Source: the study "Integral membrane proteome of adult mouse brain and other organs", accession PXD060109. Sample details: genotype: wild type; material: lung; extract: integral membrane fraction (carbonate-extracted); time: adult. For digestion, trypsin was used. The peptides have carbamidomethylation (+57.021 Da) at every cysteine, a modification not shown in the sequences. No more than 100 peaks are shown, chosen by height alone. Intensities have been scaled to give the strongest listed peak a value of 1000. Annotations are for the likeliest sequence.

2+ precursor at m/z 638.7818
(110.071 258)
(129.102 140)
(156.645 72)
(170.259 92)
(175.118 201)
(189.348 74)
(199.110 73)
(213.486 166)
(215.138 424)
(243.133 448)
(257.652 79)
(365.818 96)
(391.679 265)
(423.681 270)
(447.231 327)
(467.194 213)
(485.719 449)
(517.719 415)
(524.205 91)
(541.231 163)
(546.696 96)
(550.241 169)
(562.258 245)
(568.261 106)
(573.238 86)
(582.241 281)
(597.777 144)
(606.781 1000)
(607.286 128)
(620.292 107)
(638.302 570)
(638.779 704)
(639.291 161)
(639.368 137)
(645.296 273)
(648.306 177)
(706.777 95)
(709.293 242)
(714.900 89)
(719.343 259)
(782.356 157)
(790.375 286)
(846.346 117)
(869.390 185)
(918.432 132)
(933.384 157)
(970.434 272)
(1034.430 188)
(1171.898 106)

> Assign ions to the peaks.
* 175.118 = y1
* 447.231 = y4
* 562.258 = y5
* 709.293 = y6
* 846.346 = y7
* 423.681 = y7^2
* 933.384 = y8
* 467.194 = y8^2
* 1034.430 = y9
* 517.719 = y9^2
* 582.241 = y10^2
* 243.133 = b2
* 645.296 = y6-CH4SO
* 782.356 = y7-CH4SO
* 391.679 = y7-CH4SO^2
* 869.390 = y8-CH4SO
* 970.434 = y9-CH4SO
* 485.719 = y9-CH4SO^2
* 550.241 = y10-CH4SO^2
* 573.238 = y10-H2O^2
* 215.138 = a2
* 606.781 = parent-CH4SO^2
* 638.779 = parent^2
* 110.071 = Imm-H
* 607.286 = parent-CH4SO^2+i

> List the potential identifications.
IETSHM[+15.9949]DGTNR
Estimated probability: 99%

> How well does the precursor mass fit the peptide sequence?
Since the calculated m/z is 638.7830, the error works out to -1.8 ppm.

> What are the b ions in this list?
b2.

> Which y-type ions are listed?
y1, y4, y5, y6, y7, y8, y9 and y10.

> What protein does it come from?
Nidogen-1 (Nid1, P10493), residues 1088 to 1098.